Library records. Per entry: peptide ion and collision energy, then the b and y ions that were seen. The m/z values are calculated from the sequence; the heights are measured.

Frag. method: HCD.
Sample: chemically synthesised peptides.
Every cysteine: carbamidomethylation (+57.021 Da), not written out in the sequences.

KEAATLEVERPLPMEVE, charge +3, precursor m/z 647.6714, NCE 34
148.060; 999 (y1+) | 247.129; 320 (y2+) | 258.145; 80 (b2+) | 329.182; 60 (b3+) |
400.219; 60 (b4+) | 486.256; 20 (b9++) | 501.267; 70 (b5+) | 564.306; 100 (b10++) |
604.265; 20 (y5+) | 612.833; 30 (b11++) | 614.351; 50 (b6+) | 669.375; 460 (b12++) |
717.901; 50 (b13++) | 743.393; 60 (b7+) | 783.421; 240 (b14++) | 842.462; 40 (b8+) |
847.943; 370 (b15++) | 1127.605; 30 (b10+) | 1337.742; 20 (b12+)

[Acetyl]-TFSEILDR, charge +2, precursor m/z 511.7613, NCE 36
175.119; 470 (y1+) | 290.146; 190 (y2+) | 291.134; 30 (b2+) | 378.166; 50 (b3+) |
403.230; 350 (y3+) | 440.232; 10 (y7++) | 507.209; 20 (b4+) | 516.314; 669 (y4+) |
645.357; 519 (y5+) | 732.389; 999 (y6+) | 733.377; 260 (b6+) | 879.457; 180 (y7+)

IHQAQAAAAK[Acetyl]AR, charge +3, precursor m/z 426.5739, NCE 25
175.119; 30 (y1+) | 208.634; 10 (y3++) | 225.627; 10 (b4++) | 244.153; 90 (y4++) |
246.156; 100 (y2+) | 251.150; 50 (b2+) | 279.672; 140 (y5++) | 289.656; 180 (b5++) |
315.190; 50 (y6++) | 325.174; 210 (b6++) | 360.693; 130 (b7++) | 379.209; 50 (b3+) |
396.212; 40 (b8++) | 416.262; 270 (y3+) | 450.246; 80 (b4+) | 487.299; 619 (y4+) |
558.336; 999 (y5+) | 578.305; 200 (b5+) | 629.373; 250 (y6+) | 649.342; 430 (b6+) |
700.410; 120 (y7+) | 720.379; 160 (b7+) | 791.416; 50 (b8+) | 862.453; 10 (b9+)

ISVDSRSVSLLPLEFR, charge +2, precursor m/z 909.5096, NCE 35
175.119; 160 (y1+) | 201.123; 40 (b2+) | 322.187; 460 (y2+) | 415.219; 20 (b4+) |
451.230; 20 (y3+) | 658.352; 40 (b6+) | 658.888; 20 (y11++) | 661.367; 180 (y5+) |
702.404; 999 (y12++) | 745.384; 10 (b7+) | 759.917; 30 (y13++) | 774.451; 60 (y6+) |
809.452; 20 (y14++) | 844.452; 20 (b8+) | 852.968; 20 (y15++) | 887.535; 40 (y7+) |
931.484; 20 (b9+) | 974.567; 100 (y8+) | 1044.568; 60 (b10+) | 1073.635; 50 (y9+) |
1157.652; 120 (b11+) | 1160.667; 100 (y10+) | 1367.789; 20 (b13+) | 1496.832; 100 (b14+) |
1643.900; 20 (b15+)

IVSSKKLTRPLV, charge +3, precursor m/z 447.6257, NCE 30
118.086; 40 (y1+) | 213.160; 110 (b2+) | 328.223; 30 (y3+) | 413.779; 30 (y7++) |
477.827; 80 (y8++) | 484.324; 30 (y4+) | 515.319; 30 (b5+) | 521.343; 50 (y9++) |
555.853; 100 (b10++) | 564.859; 999 (y10++) | 585.372; 110 (y5+) | 614.393; 699 (y11++) |
698.456; 200 (y6+) | 826.551; 170 (y7+) | 1041.678; 10 (y9+)